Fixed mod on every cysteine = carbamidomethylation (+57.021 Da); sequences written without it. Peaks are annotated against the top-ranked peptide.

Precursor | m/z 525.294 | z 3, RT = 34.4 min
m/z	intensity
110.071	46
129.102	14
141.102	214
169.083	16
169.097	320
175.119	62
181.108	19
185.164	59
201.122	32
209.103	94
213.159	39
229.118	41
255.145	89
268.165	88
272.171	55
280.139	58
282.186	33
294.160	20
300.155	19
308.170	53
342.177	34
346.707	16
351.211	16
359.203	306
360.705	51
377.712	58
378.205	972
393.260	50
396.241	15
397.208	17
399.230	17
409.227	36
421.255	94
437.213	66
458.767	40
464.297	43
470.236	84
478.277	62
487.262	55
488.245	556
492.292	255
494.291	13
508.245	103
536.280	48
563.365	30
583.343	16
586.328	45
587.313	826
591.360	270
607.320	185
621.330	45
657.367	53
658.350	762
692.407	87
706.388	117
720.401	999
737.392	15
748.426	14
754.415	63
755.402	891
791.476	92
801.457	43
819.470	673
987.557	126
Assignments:
175.119,y1 +R
272.171,y2 +P
359.203,y3 +S
488.245,y4 +Q[+0.9840]
587.313,y5 +V
294.160,y5^2
658.350,y6 +A
755.402,y7 +P
378.205,y7^2
213.159,b2 +IV
421.255,b4 +AH
492.292,b5 +A
591.360,b6 +V
720.401,b7 +E
360.705,b7^2
819.470,b8 +V
458.767,b9^2 +P
987.557,b10 +A
255.145,y2-NH3
342.177,y3-NH3
470.236,y4-H2O
737.392,y7-H2O
801.457,b8-H2O
185.164,a2
393.260,a4
464.297,a5
563.365,a6
692.407,a7
791.476,a8
141.102,internal-PA-CO
169.097,internal-PA
181.108,internal-AH-CO
201.122,internal-VE-CO
209.103,internal-AH
229.118,internal-VE
268.165,internal-VPA
280.139,internal-AHA
300.155,internal-AVE
308.170,internal-VAH
397.208,internal-EVPA
437.213,internal-HAVE
110.071,immonium H
Suggested sequence: IVAHAVEVPAVQ[+0.9840]SPR
Estimated confidence: 99%
Mods: deamidation on Q12
Formula: C70H116N20O21
Theoretical neutral mass: 1572.8624 Da
Intensity explained: 89%
Protein: Sororin (CDCA5, Q96FF9)
Protein's organism: Homo sapiens
Observed mass: 1572.860 Da
Order not fixed by the main ion series: I1-V2, A3-H4

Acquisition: The material is from Homo sapiens. Enzyme used for proteolysis: trypsin. Method used for fragmentation: HCD.